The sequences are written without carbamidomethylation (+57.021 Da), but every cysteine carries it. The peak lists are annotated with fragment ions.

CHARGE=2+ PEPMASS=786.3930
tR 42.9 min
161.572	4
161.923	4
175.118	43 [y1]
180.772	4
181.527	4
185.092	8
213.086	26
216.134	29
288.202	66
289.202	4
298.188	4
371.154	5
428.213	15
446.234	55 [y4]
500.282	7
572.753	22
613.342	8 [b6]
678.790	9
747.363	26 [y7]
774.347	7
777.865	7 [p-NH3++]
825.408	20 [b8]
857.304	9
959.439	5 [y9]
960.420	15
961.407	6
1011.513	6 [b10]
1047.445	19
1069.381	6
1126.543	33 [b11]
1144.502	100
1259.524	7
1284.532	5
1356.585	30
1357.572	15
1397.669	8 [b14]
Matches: {"RAVASQPDSVDAAER": 0.90}
PTMs: none
Molecular formula: C63H106N22O25
Precursor error: +1.0 ppm
Intensity explained: 33%
Protein: 4'-phosphopantetheine phosphatase (PANK4, Q9NVE7)
Position in protein: 462-476

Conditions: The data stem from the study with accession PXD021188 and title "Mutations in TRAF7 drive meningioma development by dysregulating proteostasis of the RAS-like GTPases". The sample is from Homo sapiens. The proteins were cleaved with trypsin. Source instrument: Q Exactive HF.